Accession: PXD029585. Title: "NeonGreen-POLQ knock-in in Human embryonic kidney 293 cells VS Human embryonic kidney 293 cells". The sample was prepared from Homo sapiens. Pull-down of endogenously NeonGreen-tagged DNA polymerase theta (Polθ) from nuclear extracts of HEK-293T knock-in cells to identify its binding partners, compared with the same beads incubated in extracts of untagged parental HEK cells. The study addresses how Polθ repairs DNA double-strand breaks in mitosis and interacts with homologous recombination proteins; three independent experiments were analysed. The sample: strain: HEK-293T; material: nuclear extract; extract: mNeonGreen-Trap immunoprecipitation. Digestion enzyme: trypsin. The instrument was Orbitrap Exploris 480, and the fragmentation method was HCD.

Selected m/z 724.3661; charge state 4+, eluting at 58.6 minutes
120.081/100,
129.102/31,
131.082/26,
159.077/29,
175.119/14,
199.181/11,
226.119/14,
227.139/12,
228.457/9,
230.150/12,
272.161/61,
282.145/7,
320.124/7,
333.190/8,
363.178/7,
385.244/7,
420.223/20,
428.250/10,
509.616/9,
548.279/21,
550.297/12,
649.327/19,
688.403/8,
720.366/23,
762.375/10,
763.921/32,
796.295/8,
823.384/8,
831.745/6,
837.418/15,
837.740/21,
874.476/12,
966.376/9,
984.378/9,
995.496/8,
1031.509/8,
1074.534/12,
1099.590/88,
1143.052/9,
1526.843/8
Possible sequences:
- SALIPQHSAGCDSTPTTKPQWSLELAR (90%)
Elemental formula: C125H200N36O41S
Monoisotopic mass: 2893.4392 Da
Error: -1.4 ppm
Explained intensity: 54%
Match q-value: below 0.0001
From protein: Transcription initiation factor TFIID subunit 2 (TAF2, Q6P1X5)
Location: 1083-1109
Neutral mass: 2893.435 Da
Residues the ladder does not order: S1-A2, P5-Q6, S8-A9, G10-T14, P15-K18, P19-Q20, S22-A26
Fragment assignments:
| m/z | ion |
|---|---|
| 175.12 | y1 |
| 688.40 | y6 |
| 874.48 | y7 |
| 1099.59 | y9 |
| 550.30 | y9 2+ |
| 1526.84 | y13 |
| 763.92 | y13 2+ |
| 509.62 | y13 3+ |
| 995.50 | y18 2+ |
| 1074.53 | y20 2+ |
| 1143.05 | y21 2+ |
| 762.38 | y21 3+ |
| 837.42 | y23 3+ |
| 159.08 | b2 |
| 272.16 | b3 |
| 385.24 | b4 |
| 131.08 | a2 |
| 226.12 | internal PQ |
| 230.15 | internal TK |
| 363.18 | internal PQH |
| 428.25 | internal PTTK |